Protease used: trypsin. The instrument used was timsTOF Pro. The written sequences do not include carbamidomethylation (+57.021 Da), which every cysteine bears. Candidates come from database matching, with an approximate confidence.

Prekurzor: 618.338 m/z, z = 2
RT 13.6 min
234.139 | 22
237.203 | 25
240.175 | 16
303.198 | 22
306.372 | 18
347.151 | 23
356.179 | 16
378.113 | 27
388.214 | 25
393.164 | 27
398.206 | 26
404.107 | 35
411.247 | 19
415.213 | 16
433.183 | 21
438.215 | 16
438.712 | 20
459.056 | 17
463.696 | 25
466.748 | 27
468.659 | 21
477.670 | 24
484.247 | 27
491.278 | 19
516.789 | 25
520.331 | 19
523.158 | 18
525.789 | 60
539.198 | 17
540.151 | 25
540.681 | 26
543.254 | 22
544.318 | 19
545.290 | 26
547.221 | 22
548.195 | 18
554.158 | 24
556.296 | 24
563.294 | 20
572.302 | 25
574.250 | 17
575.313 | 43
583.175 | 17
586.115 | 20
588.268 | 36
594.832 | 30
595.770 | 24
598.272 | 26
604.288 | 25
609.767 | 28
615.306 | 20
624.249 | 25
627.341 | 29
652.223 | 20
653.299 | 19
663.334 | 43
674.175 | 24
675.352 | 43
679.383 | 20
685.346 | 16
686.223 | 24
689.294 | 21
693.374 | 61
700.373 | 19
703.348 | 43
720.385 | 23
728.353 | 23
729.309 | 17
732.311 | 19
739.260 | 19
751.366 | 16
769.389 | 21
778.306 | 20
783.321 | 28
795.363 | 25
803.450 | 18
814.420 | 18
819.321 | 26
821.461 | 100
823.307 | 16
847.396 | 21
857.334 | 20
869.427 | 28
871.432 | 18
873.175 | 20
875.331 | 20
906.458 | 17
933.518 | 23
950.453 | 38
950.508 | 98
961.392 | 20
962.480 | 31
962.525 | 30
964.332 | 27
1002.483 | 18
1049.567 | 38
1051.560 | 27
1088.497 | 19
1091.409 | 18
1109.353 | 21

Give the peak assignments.
  234.139 y2+
  491.278 y5+
  693.374 y7+
  821.461 y8+
  411.247 y8++
  950.508 y9+
  1049.567 y10+
  415.213 b4+
  545.290 b11++
  575.313 y6-NH3+
  675.352 y7-H2O+
  803.450 y8-H2O+
  466.748 y9-H2O++
  516.789 y10-NH3++
  627.341 b6-NH3+
  814.420 b8-H2O+
  871.432 b9-H2O+
  347.151 internal TTSG

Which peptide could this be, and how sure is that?
SVVEKTTSGISK, secure, 99%

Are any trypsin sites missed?
1, on the C-terminal side of K5.

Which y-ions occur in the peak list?
y2, y5, y7, y8, y9 and y10.

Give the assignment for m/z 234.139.
At m/z 234.139: y2+, corresponding to the last 2 residues (SK), charge 1+.

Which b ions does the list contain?
b4 and b11.